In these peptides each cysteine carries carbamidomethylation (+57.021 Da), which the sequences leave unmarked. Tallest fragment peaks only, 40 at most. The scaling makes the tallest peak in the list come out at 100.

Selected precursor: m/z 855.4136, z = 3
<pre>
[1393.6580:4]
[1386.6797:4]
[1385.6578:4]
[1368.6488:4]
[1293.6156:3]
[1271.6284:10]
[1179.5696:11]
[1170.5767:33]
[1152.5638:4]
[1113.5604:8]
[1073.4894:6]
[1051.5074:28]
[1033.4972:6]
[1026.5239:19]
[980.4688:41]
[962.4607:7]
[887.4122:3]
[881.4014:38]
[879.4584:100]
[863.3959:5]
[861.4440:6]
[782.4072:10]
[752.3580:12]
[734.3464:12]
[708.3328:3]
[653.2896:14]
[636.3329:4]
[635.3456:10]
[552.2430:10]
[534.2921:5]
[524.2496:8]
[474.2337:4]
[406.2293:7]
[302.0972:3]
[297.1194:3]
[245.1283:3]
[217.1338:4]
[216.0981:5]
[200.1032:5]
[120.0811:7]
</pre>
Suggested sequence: ADDLHTVEVAQNTGSFPFTQSTAK [very high]
Modified residues: none; Elemental formula: C111H170N30O40; Share of listed intensity explained: 94%; Protein match: RNA helicase (LOC113493794, A0A7E5VHD5); Order not fixed by the main ion series: A1-D3, L4-H5, S21-K24
Fragment annotation:
<pre>
[1393.6580:4] = n/a
[1386.6797:4] = n/a
[1385.6578:4] = y13+
[1368.6488:4] = y13-NH3+
[1293.6156:3] = b12+
[1271.6284:10] = y12+
[1179.5696:11] = b11+
[1170.5767:33] = y11+
[1152.5638:4] = y11-H2O+
[1113.5604:8] = y10+
[1073.4894:6] = n/a
[1051.5074:28] = b10+
[1033.4972:6] = b10-H2O+
[1026.5239:19] = y9+
[980.4688:41] = b9+
[962.4607:7] = b9-H2O+
[887.4122:3] = n/a
[881.4014:38] = b8+
[879.4584:100] = y8+
[863.3959:5] = b8-H2O+
[861.4440:6] = y8-H2O+
[782.4072:10] = y7+
[752.3580:12] = b7+
[734.3464:12] = b7-H2O+
[708.3328:3] = n/a
[653.2896:14] = b6+
[636.3329:4] = n/a
[635.3456:10] = y6+
[552.2430:10] = b5+
[534.2921:5] = y5+
[524.2496:8] = a5+
[474.2337:4] = PFTQ internal
[406.2293:7] = y4+
[302.0972:3] = b3+
[297.1194:3] = n/a
[245.1283:3] = FP internal
[217.1338:4] = FP-CO internal
[216.0981:5] = NT internal
[200.1032:5] = AQ internal
[120.0811:7] = immonium F
</pre>

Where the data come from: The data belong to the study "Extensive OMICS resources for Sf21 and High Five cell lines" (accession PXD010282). The study covers Spodoptera frugiperda and Trichoplusia ni. Sample conditions: strain: High Five; material: cells; extract: tryptic peptides, high pH reversed-phase prefractionated; method: MaxQuant Andromeda peak list, HCD FTMS. The protease here was trypsin. These are deconvoluted peaks, so an ion of higher charge, the precursor included, can appear at its 1+ m/z.